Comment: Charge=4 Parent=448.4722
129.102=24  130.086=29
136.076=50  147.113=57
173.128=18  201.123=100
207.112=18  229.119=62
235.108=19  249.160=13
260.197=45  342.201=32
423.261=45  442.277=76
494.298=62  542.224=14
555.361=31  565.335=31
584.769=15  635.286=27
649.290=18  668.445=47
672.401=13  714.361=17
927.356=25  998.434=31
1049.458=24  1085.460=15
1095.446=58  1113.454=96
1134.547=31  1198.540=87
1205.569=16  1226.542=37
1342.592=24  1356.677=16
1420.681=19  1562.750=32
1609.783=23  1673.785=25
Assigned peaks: no assignments
Possible sequences: no peptide assigned

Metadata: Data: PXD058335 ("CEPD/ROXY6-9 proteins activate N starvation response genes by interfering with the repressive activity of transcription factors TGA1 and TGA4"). The material is from Arabidopsis thaliana. Roots labeled with 150 µM biotin for 1 h; streptavidin bead enrichment of biotinylated proteins, SDS-PAGE in-gel trypsin digest, C18 StageTip cleanup; nanoLC-MS/MS on Q Exactive HF, DDA top10 HCD. Peptides were generated by digestion with trypsin. Note that the instrument was Q Exactive HF. Charge deconvolution was applied to those fragments whose charge was readable.